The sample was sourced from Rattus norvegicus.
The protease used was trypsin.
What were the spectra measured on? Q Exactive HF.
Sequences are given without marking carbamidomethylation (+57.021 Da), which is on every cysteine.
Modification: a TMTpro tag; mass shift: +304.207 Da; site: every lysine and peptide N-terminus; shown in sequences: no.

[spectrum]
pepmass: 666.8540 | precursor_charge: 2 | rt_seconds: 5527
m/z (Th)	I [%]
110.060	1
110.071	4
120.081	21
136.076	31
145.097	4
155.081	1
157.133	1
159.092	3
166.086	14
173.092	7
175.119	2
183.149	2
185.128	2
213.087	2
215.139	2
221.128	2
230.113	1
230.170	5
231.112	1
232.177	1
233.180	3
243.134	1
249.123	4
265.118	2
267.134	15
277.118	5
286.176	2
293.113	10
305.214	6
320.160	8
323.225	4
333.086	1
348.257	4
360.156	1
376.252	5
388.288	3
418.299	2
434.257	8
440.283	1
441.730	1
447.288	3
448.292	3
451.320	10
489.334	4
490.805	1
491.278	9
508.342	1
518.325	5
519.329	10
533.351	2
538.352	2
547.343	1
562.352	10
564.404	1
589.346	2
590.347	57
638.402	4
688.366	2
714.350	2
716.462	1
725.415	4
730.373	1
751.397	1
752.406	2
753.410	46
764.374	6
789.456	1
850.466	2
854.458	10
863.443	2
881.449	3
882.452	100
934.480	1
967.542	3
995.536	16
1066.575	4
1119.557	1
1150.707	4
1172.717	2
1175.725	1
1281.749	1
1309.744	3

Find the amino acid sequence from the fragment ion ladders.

Converting the precursor at m/z 666.8540 (2+) to neutral mass gives 1331.693 Da.

b series | from N-terminus | start H+ (1.007):
b1 434.257: +433.250 = E with the terminal +304.21
b2 491.278: +57.021 = G
b3 590.347: +99.069 = V
b4 753.410: +163.063 = Y
b5 882.452: +129.042 = E
b6 995.536: +113.084 = L/I
b7 1066.575: +71.039 = A
From the last b ion up to MH+ less water: 248.12 = possibly F + T (order not shown)

Reading, N- to C-terminus: EGVYELA[248.12 Da] (unresolved stretches are given as masses). Leu and Ile weigh the same, so both are written L.

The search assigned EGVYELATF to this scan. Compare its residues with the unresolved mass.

Gap 248.12 -> TF (248.116)
Calculated mass 1331.693 Da; observed 1331.693 Da.

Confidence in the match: near certain, 99%
Ion assignments: 882.452 (b5), 590.347 (b3), 753.410 (b4), 136.076 (Imm-Y), 120.081 (Imm-F), 995.536 (b6), 267.134 (y2), 166.086 (y1), 293.113 (internal-YE), 854.458 (a5), 562.352 (a3), 491.278 (b2), 320.160 (y3-H2O), 434.257 (b1), 173.092 (internal-AT), 305.214 (cleaved tag), 249.123 (y2-H2O), 725.415 (a4), 1066.575 (b7), 145.097 (internal-AT-CO), 967.542 (a6), 185.128 (internal-LA), 265.118 (internal-YE-CO), 215.139 (internal-EL-CO), 286.176 (internal-LAT), 243.134 (internal-EL), 157.133 (internal-LA-CO), 155.081 (internal-AT-H2O)